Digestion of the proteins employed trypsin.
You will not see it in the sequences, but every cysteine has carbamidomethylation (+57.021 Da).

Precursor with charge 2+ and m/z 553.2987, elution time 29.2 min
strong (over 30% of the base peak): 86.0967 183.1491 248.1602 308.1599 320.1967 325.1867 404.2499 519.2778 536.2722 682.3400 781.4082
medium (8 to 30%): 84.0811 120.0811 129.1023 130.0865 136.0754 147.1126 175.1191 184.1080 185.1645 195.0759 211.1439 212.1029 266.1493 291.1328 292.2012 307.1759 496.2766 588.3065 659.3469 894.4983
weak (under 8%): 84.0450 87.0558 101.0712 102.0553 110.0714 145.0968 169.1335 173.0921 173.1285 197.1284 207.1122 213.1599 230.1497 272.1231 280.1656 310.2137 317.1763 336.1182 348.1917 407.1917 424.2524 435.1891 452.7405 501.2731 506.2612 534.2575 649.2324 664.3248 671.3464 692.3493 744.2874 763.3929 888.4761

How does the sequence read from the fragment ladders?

The precursor ion at m/z 553.2987 carries charge 2+, so its neutral mass is 1104.583 Da.

y series, read from the C-terminus, starting from water plus a proton (19.018):
y1 147.1126: +128.0948 = K
y2 248.1602: +101.0476 = T
y? 404.2499: +156.0897 = a gap (could be R, or G + V, in either order)
y? 519.2778: +115.0279 = D
y? 682.3400: +163.0622 = Y
y? 781.4082: +99.0682 = V
y? 894.4983: +113.0901 = L/I
Mass difference, last y ion to MH+: 211.09 = a gap (could be N + P, in either order)

The b-ion series, read from the N-terminus, with a start of 1.007 (one proton):
b2 212.1029: +211.0956 = a gap (could be N + P, in either order)
b3 325.1867: +113.0838 = L/I
b4 424.2524: +99.0657 = V

Sequence with mass gaps: <gap 211.0956>LVYD<gap 156.0897>TK. Leu and Ile weigh the same, so both are written L.

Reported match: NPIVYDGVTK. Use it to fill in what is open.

Gap 211.0956 -> NP (211.096)
Gap 156.0897 -> GV (156.090)
Peptide mass: 1104.582 Da (calculated).

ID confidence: high, 99%
Assignments: 84.08 imm(K-NH3), 86.10 imm(L/I), 87.06 a1, 129.10 y1-H2O, 130.09 y1-NH3, 136.08 imm(Y), 147.11 y1, 183.15 internal-PI-CO, 184.11 a2, 185.16 internal-IV-CO, 195.08 b2-NH3, 211.14 internal-PI, 212.10 b2, 213.16 internal-IV, 230.15 y2-H2O, 248.16 y2, 272.12 internal-DGV, 307.18 b3-H2O, 308.16 b3-NH3, 310.21 internal-PIV, 325.19 b3, 336.12 internal-YDG, 404.25 y4, 424.25 b4, 435.19 internal-VYDG, 496.28 y9^2+, 519.28 y5, 588.31 internal-PIVYD, 664.32 y6-H2O, 682.34 y6, 763.39 y7-H2O, 781.41 y7, 894.50 y8